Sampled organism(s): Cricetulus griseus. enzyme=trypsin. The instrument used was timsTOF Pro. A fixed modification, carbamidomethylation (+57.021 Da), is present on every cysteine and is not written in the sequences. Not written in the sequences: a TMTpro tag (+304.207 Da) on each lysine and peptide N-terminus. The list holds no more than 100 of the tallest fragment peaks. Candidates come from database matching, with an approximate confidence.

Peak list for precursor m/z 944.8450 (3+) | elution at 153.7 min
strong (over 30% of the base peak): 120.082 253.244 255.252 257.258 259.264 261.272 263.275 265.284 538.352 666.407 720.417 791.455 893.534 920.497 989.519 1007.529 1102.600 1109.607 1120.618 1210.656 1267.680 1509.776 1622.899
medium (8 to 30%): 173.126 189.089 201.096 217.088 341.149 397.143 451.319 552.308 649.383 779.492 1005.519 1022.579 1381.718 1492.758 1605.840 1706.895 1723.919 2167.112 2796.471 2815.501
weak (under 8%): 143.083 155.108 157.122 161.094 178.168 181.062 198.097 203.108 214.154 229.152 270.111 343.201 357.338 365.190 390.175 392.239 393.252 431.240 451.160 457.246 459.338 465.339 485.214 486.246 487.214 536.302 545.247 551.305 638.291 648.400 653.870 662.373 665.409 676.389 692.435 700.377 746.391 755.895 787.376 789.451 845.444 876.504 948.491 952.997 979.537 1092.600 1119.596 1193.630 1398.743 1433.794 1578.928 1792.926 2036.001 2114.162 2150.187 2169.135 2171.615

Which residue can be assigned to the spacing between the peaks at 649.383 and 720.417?
A difference of 71.034 is observed; it matches alanine (A), residue mass 71.037.

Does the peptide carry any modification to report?
None.

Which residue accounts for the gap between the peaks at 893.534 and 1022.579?
The match is glutamate (E): gap 129.045, residue mass 129.043.

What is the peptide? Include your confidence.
{"SGSLAAESIFNQLTSENLQSK": "firm"}

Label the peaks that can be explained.
120.082 imm F | 390.175 internal FNQ | 451.319 y1 | 536.302 b3 | 538.352 y2 | 648.400 y3-H2O | 649.383 b4 | 662.373 y9²⁺ | 666.407 y3 | 720.417 b5 | 779.492 y4 | 791.455 b6 | 876.504 y5-NH3 | 893.534 y5 | 920.497 b7 | 948.491 y14-NH3²⁺ | 979.537 a8 | 989.519 b8-H2O | 1007.529 b8 | 1022.579 y6 | 1102.600 b9-H2O | 1109.607 y7 | 1120.618 b9 | 1193.630 y8-NH3 | 1210.656 y8 | 1267.680 b10 | 1381.718 b11 | 1433.794 y10-H2O | 1492.758 b12-NH3 | 1509.776 b12 | 1605.840 b13-NH3 | 1706.895 b14-NH3 | 1723.919 b14 | 1792.926 b15-H2O | 2036.001 b17-H2O | 2167.112 b18

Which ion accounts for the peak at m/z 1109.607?
The peak at m/z 1109.607 comes from y7, that is, the last 7 residues (SENLQSK), charge 1+.

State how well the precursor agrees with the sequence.
The theoretical value, m/z 944.8460, yields a relative error of -1.1 ppm.